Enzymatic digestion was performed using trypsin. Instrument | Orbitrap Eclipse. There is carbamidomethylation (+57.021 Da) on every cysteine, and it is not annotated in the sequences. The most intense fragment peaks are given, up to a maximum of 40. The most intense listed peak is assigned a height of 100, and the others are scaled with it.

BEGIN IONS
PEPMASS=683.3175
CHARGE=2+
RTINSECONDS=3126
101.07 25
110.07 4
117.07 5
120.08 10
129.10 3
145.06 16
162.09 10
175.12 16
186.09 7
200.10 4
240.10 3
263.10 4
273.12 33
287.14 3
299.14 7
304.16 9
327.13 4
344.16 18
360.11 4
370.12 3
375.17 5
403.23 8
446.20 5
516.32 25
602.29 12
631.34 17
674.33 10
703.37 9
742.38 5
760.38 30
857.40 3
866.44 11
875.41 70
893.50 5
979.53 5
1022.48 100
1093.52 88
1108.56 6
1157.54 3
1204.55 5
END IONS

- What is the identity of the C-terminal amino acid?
  That is arginine (R).

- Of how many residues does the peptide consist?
  Residues: 12.

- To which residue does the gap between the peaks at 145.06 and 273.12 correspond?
  The gap comes to 128.06. The residue that fits is glutamine (Q), residue mass 128.06.

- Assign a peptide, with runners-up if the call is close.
  SGQAFDEDLVER
P(correct): 0.99

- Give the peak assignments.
  1022.48: y8, 1093.52: y9, 875.41: y7, 273.12: b3, 760.38: y6, 101.07: imm. Q, 516.32: y4, 344.16: b4, 631.34: y5, 145.06: b2, 175.12: y1, 602.29: y10-H2O²⁺, 120.08: imm. F, 304.16: y2, 403.23: y3, 186.09: internal-GQ, 742.38: y6-H2O, 117.07: a2, 1204.55: y10-NH3, 360.11: internal-DED, 327.13: b4-NH3, 263.10: internal-FD, 200.10: internal-QA, 857.40: y7-H2O, 287.14: y2-NH3

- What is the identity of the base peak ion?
  The ion y8 gives the peak at m/z 1022.48; it corresponds to the last 8 residues (FDEDLVER), charge 1+.

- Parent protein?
  Dihydrolipoamide acetyltransferase component of pyruvate dehydrogenase complex (TGME49_319920, A0A125YJJ9), residues 616 to 627.

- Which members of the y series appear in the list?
  y1, y2, y3, y4, y5, y6, y7, y8 and y9.

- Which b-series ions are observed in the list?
  b2, b3 and b4.